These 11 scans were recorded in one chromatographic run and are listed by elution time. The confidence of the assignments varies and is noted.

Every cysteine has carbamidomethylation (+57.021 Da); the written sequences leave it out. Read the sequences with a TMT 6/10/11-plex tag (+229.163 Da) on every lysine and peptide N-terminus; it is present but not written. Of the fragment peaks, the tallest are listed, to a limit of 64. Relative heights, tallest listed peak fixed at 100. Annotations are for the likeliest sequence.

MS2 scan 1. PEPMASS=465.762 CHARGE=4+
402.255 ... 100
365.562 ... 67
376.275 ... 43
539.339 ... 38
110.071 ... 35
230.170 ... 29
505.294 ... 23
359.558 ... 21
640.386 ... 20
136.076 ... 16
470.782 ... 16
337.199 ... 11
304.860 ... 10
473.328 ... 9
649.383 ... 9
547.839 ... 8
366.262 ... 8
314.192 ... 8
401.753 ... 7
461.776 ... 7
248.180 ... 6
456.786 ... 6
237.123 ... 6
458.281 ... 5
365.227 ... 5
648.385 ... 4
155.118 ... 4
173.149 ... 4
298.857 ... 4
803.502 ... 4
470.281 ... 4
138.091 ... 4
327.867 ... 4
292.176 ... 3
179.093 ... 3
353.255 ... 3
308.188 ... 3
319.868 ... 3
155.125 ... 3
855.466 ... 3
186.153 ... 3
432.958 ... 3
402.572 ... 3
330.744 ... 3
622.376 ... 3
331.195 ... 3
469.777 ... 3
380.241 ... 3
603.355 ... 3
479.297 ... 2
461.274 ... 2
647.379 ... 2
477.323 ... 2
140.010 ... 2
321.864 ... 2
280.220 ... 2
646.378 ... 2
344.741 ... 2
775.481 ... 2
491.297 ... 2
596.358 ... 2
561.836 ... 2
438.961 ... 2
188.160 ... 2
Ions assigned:
110.071,immonium H
136.076,immonium Y
230.170,tag ion
314.192,b4(3+)
344.741,b2(2+)
376.275,y1
402.255,b3(2+)
461.776,b4-H2O(2+)
470.782,b4(2+)
505.294,b5-H3PO4(2+)
539.339,y2
561.836,b6-H3PO4(2+)
622.376,y3-H2O
640.386,y3
803.502,b3
Plausible peptides: {"KTDHS[Phospho]ITYK": "very high"}

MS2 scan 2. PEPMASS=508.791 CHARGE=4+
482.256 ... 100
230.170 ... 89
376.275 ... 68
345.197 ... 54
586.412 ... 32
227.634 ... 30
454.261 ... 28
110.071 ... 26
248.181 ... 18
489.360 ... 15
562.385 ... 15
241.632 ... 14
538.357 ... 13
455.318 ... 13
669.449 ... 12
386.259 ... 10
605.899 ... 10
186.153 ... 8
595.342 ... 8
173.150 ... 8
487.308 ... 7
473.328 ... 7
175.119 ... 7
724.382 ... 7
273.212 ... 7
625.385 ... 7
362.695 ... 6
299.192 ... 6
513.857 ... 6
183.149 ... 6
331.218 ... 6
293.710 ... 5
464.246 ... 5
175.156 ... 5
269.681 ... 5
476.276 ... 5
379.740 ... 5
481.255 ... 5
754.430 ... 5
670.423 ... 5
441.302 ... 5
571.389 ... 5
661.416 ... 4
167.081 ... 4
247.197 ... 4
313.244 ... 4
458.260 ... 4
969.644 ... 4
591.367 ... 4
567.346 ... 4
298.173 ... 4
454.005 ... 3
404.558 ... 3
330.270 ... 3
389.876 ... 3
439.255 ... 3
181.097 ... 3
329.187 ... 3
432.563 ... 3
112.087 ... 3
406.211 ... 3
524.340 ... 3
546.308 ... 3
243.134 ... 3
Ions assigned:
110.071,immonium H
230.170,tag ion
241.632,b2(2+)
243.134,internal IE
293.710,y3(2+)
298.173,b3(2+)
345.197,b1
362.695,b4(2+)
376.275,y1
406.211,b5(2+)
454.261,a2
455.318,internal PK
464.246,b2-H2O
482.256,b2
489.360,y2
513.857,y5-H3PO4(2+)
562.385,y6-H3PO4(2+)
567.346,a3
586.412,y3
595.342,b3
605.899,y7-H3PO4(2+)
669.449,y4-H3PO4
670.423,y8-H3PO4(2+)
724.382,b4
Plausible peptides: {"DHIESPKT[Phospho]PIK": "very high"}

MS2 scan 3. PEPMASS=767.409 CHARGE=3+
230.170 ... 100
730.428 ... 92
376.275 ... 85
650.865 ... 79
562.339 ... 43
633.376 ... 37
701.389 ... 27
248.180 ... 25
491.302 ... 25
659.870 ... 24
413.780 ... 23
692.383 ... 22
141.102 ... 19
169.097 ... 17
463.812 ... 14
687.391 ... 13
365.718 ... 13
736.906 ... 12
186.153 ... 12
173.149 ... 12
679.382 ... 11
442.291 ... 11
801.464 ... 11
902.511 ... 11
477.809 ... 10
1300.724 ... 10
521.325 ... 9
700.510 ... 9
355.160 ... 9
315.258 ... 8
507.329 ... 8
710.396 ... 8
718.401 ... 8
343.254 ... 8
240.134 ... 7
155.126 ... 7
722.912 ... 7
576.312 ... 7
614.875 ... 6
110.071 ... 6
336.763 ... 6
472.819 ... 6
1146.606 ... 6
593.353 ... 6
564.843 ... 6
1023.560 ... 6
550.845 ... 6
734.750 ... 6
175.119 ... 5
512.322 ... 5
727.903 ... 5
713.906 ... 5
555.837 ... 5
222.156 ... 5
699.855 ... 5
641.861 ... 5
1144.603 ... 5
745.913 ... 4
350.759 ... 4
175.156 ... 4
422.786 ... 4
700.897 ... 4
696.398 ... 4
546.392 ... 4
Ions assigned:
141.102,internal AP-CO
169.097,internal AP
230.170,tag ion
240.134,internal APA
315.258,a1
343.254,b1
350.759,b2(2+)
355.160,internal PAAD
365.718,y5(2+)
376.275,y1
413.780,b4-H3PO4(2+)
442.291,b5-H3PO4(2+)
477.809,b6-H3PO4(2+)
491.302,y2
521.325,b7-H3PO4(2+)
562.339,y3
564.843,b8-H3PO4(2+)
593.353,b9-H3PO4(2+)
633.376,y4
650.865,b10-H3PO4(2+)
699.855,b10(2+)
700.510,b2
701.389,b11-H3PO4(2+)
730.428,y5
734.750,precursor-H3PO4(3+)
736.906,b12-H3PO4(2+)
801.464,y6
902.511,y7
1300.724,b10-H3PO4
Plausible peptides: {"LKGS[Phospho]GASSGDTAPAADK": "very high"}

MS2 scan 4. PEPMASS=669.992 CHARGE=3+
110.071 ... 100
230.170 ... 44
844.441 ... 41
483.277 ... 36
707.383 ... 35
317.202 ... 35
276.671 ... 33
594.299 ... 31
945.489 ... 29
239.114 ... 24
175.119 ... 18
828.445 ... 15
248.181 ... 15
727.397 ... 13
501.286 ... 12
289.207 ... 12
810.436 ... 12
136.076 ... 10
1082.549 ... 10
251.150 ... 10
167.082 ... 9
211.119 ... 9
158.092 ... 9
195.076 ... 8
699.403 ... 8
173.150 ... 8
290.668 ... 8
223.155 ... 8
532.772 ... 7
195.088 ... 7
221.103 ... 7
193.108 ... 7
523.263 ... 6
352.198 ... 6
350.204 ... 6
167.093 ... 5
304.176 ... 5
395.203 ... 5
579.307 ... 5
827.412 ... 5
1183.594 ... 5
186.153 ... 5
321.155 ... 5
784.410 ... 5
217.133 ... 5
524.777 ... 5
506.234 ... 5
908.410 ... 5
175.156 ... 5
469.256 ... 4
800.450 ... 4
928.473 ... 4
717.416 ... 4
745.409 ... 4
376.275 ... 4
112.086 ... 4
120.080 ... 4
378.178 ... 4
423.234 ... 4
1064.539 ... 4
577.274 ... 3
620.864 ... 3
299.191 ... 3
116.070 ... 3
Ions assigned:
110.071,immonium H
112.086,immonium R-NH3
120.080,immonium F
136.076,immonium Y
158.092,y1-NH3
175.119,y1
211.119,internal TH-CO
221.103,internal TH-H2O
223.155,internal HL-CO
230.170,tag ion
239.114,internal TH
251.150,internal HL
289.207,a1
317.202,b1
321.155,y2-NH3
352.198,internal THL
378.178,y3-NH3
395.203,y3
423.234,internal THLA
483.277,b3-H3PO4
506.234,y4-NH3
523.263,y4
532.772,y9-H2O(2+)
577.274,y5-NH3
594.299,y5
707.383,y6
727.397,b5-H3PO4
827.412,y7-NH3
828.445,b6-H3PO4
844.441,y7
908.410,b6-H2O
945.489,y8
1064.539,y9-H2O
1082.549,y9
1183.594,y10
Plausible peptides: {"SPS[Phospho]PFTHTHLAQGYR": "high"}

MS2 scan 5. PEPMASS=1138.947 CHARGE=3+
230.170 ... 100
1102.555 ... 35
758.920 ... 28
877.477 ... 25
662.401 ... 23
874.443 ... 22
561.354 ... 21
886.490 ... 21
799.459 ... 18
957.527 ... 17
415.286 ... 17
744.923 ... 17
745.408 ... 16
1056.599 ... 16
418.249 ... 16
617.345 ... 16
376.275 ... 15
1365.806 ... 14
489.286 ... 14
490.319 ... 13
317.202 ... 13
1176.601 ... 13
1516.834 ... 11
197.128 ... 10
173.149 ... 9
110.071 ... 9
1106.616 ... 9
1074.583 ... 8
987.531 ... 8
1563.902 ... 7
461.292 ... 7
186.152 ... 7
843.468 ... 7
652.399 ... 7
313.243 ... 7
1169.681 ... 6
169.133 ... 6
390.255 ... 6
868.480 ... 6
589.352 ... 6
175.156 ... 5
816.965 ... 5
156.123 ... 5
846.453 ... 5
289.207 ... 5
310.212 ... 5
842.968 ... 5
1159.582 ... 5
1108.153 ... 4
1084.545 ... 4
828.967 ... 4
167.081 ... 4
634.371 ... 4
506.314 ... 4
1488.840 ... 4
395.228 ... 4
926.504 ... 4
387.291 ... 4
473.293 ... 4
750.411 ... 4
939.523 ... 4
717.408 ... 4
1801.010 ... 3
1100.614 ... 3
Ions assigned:
110.071,immonium H
169.133,internal PV-CO
197.128,internal PV
230.170,tag ion
289.207,a1
310.212,internal PVI
317.202,b1
376.275,y1
387.291,internal GK-CO
390.255,a2
395.228,internal PTPV
415.286,internal GK
418.249,b2
461.292,a3
473.293,y2-NH3
489.286,b3
490.319,y2
561.354,y3
589.352,a4
617.345,b4
662.401,y4
717.408,a5
745.408,b5
750.411,b10-NH3(2+)
758.920,b10(2+)
799.459,y5
816.965,y14-H3PO4(2+)
842.968,b12(2+)
843.468,b12(2+) iso1
846.453,a6
868.480,y6-H2O
874.443,b6
877.477,b13-H3PO4(2+)
886.490,y6
939.523,y7-H2O
957.527,y7
987.531,b7
1056.599,y8
1074.583,b17-H3PO4(2+)
1084.545,b8-H2O
1102.555,b8
1108.153,y18-H3PO4(2+)
1159.582,b9
1169.681,y9
1365.806,y11
1488.840,a10
1516.834,b10
1563.902,y13
1801.010,y16-H3PO4
Plausible peptides: {"STAQQELDGKPAS[Phospho]PTPVIVASHTANK": "very high"}

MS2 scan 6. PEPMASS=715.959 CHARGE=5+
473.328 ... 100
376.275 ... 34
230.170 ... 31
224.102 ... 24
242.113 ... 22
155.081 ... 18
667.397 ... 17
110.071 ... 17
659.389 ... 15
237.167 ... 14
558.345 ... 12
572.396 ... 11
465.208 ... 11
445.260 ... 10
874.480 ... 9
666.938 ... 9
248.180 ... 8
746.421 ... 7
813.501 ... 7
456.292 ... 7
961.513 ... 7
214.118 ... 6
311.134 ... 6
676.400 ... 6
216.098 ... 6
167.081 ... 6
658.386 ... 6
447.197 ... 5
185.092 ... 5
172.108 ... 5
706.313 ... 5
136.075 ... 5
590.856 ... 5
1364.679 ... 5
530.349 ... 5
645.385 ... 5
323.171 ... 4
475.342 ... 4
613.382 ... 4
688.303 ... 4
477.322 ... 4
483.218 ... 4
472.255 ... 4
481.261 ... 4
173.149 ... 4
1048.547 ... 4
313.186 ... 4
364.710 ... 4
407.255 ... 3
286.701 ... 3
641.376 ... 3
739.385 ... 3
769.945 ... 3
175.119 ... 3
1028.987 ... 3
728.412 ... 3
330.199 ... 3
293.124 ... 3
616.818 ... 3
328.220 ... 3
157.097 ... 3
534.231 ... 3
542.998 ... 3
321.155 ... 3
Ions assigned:
155.081,internal PG
157.097,internal SP-CO
167.081,internal SP-H2O
185.092,internal SP
216.098,internal SQ
224.102,internal PGS-H2O
230.170,tag ion
237.167,y2(2+)
242.113,internal PGS
286.701,y3(2+)
376.275,y1
407.255,y6(2+)
445.260,b2
473.328,y2
483.218,internal PGSPGS
530.349,a3
558.345,b3
572.396,y3
641.376,b4-H2O
659.389,b4
728.412,b5-H2O
746.421,b5
813.501,y6
874.480,b6
961.513,b7
1048.547,b8
1364.679,b11
Plausible peptides: {"TNLTSQSSTTNLPGSPGSPGSPGSPGS[Phospho]PGSVPK": "very low", "TNLTSQSSTTNLPGSPGSPGSPGS[Phospho]PGSPGSVPK": "very low", "TNLTSQSSTTNLPGSPGSPGS[Phospho]PGSPGSPGSVPK": "very low", "TNLTSQSSTTNLPGSPGS[Phospho]PGSPGSPGSPGSVPK": "very low"}
Positional isomers that this scan does not fully resolve.

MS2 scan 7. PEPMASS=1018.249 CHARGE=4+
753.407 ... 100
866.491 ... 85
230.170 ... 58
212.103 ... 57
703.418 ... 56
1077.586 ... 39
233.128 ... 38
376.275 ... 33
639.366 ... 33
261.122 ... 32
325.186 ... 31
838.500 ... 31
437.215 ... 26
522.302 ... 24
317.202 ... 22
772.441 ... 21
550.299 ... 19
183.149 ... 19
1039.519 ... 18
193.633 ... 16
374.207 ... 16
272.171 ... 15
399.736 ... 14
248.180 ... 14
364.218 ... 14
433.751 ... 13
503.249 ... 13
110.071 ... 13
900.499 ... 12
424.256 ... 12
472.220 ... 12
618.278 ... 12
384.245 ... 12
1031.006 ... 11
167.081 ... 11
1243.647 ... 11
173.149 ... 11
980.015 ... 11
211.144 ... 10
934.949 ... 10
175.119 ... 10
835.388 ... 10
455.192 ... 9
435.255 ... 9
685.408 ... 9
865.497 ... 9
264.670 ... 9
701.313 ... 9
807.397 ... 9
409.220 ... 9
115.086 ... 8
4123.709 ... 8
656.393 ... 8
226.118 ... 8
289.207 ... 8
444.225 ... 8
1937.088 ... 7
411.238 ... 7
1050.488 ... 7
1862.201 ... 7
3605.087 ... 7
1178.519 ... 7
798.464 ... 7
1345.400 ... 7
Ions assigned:
110.071,immonium H
230.170,tag ion
289.207,a1
317.202,b1
325.186,internal NIP
374.207,internal PYL
376.275,y1
424.256,internal VPIN
437.215,internal PPQN
472.220,internal PNPY
503.249,internal PYLE
550.299,internal PPQNI
618.278,internal PYLED
639.366,b4
685.408,y4-H2O
703.418,y4
753.407,b5
772.441,y5-H3PO4
838.500,a6
866.491,b6
900.499,y6-H3PO4
1039.519,y17-H3PO4(2+)
1077.586,b8
1243.647,y9-H3PO4
Plausible peptides: {"SPPQNIPNPYLEDTVPINVCGGHSQQQS[Phospho]PTEK": "high"}

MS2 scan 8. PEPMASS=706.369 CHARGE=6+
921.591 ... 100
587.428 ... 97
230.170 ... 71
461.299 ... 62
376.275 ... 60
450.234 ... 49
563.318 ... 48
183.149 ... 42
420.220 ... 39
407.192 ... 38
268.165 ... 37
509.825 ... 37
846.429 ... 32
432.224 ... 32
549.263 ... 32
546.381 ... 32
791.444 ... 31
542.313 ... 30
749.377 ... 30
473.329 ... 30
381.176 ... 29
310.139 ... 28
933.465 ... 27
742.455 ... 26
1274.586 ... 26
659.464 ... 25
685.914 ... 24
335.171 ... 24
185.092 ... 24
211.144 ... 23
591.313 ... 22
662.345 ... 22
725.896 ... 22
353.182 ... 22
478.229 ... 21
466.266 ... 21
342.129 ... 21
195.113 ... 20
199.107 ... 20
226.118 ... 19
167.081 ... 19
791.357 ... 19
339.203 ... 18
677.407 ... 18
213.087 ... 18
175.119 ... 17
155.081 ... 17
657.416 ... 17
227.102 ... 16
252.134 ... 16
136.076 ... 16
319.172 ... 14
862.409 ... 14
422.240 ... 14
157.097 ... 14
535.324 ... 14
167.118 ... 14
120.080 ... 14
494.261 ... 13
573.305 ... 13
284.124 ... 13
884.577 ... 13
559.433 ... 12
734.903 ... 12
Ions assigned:
175.119,y1
226.118,internal GAP
230.170,tag ion
252.134,internal PPG
268.165,internal PLG
284.124,internal PDA
310.139,internal PPD
319.172,y3
339.203,internal PLGA
342.129,internal PED
353.182,internal PPSA
381.176,internal PPDA
407.192,internal PPPD
420.220,y4
450.234,internal PPPSA
461.299,b5-H3PO4(2+)
466.266,internal PPSAL
478.229,internal PPPDA
494.261,internal PPDAL
509.825,b6-H3PO4(2+)
549.263,y5
559.433,a1
563.318,internal PPPSAL
587.428,b1
591.313,internal PPPDAL
662.345,y6
685.914,b10-H3PO4(2+)
725.896,b10-H2O(2+)
734.903,b10(2+)
742.455,b11-H3PO4(2+)
749.377,y7
791.444,b11(2+)
846.429,y8
862.409,y17(2+)
921.591,b5-H3PO4
933.465,y9
1274.586,y12
Plausible peptides: {"KPPGT[Phospho]PPPSALPLGAPPPDALPPGPTPEDSPSLETGSR": "high"}

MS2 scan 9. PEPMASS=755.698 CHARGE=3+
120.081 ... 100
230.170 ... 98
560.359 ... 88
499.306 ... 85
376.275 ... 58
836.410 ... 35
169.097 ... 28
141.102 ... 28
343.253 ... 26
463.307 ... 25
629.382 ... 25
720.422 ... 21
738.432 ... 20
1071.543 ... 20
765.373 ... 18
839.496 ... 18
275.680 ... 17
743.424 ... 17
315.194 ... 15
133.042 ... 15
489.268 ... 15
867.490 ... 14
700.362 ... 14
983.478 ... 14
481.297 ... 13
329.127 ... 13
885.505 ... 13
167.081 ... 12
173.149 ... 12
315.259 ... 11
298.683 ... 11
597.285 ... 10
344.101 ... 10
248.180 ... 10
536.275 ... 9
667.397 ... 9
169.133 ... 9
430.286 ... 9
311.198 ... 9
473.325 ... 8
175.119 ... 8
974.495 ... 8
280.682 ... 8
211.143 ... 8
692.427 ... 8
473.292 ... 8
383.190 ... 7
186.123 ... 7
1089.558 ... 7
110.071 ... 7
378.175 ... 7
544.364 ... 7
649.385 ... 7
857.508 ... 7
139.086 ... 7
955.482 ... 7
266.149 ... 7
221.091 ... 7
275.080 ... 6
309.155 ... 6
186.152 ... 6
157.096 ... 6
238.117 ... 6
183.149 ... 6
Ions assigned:
120.081,immonium F
133.042,immonium C(cam)
141.102,internal PA-CO
169.097,internal PA
183.149,internal LP-CO
211.143,internal LP
230.170,tag ion
275.080,internal CN
280.682,y3(2+)
315.194,y4-H3PO4(2+)
315.259,a1
329.127,internal PAC
343.253,b1
376.275,y1
430.286,b2
463.307,y2
499.306,b3-H3PO4
536.275,y8-H3PO4(2+)
560.359,y3
597.285,b3
629.382,y4-H3PO4
667.397,b5-H3PO4
738.432,b6-H3PO4
743.424,y5-H3PO4
765.373,b5
836.410,b6
885.505,b7-H3PO4
955.482,a7
974.495,y7-H3PO4
983.478,b7
1071.543,y8-H3PO4
Plausible peptides: {"LSS[Phospho]PAAFLPACNS[Phospho]PSK": "very high"}

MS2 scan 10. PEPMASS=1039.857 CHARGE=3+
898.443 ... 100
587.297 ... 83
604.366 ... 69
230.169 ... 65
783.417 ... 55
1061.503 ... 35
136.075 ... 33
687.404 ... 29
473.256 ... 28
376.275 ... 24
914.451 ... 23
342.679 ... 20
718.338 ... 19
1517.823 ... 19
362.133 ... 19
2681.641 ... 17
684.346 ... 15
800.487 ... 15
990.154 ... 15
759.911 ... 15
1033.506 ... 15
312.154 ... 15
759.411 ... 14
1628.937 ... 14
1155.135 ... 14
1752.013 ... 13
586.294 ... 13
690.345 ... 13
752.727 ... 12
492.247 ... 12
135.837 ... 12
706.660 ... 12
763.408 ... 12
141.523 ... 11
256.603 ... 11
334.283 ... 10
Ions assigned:
136.075,immonium Y
230.169,tag ion
312.154,internal PVD
376.275,y1
473.256,b2
492.247,internal YTVQ
587.297,b3
604.366,y3
684.346,b4
687.404,y4-H3PO4
759.411,y12-H3PO4(2+)
759.911,y12-H3PO4(2+) iso1
783.417,b5
800.487,y5-H3PO4
898.443,b6
1033.506,a7
1061.503,b7
1517.823,y12-H3PO4
Plausible peptides: {"NENPVDYTVQIPPSTTYAIT[Phospho]PMK": "very high"}

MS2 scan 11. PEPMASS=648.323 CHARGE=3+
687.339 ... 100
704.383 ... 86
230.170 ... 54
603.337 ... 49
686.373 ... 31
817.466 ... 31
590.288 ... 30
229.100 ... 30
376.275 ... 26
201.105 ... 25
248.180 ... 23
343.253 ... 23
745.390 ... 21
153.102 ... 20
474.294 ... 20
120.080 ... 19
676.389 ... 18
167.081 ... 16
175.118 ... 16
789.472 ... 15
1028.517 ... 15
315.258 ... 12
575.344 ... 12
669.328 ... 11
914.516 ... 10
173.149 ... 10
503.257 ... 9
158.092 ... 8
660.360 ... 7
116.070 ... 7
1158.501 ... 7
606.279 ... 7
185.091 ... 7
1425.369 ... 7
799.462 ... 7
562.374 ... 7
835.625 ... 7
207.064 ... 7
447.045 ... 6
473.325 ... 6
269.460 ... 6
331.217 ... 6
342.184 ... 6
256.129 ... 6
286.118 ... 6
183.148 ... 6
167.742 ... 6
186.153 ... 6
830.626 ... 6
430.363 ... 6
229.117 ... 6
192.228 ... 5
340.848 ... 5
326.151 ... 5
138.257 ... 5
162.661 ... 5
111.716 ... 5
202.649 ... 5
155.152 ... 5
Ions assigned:
158.092,y1-NH3
167.081,internal PS-H2O
175.118,y1
185.091,internal PS
201.105,internal PM-CO
229.100,internal PM
230.170,tag ion
256.129,internal PSA
315.258,a1
342.184,internal IPM
343.253,b1
474.294,b2
503.257,y5-H3PO4
575.344,a3
590.288,y6-H3PO4
603.337,b3
676.389,a4
686.373,b4-H2O
687.339,y7-H3PO4
704.383,b4
789.472,a5
799.462,b5-H2O
817.466,b5
914.516,b6
1028.517,y10-H3PO4
Plausible peptides: {"LMETIPMIPSASTS[Phospho]R": "very low", "LMETIPMIPSAS[Phospho]TSR": "very low", "LMETIPMIPSAST[Phospho]SR": "very low", "LMETIPMIPS[Phospho]ASTSR": "very low"}
Positional isomers that this scan does not fully resolve.

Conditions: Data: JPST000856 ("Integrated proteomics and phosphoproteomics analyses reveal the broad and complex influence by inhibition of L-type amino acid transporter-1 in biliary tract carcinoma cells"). organism=Homo sapiens. Digestion of the proteins employed trypsin. Spectra from Q Exactive.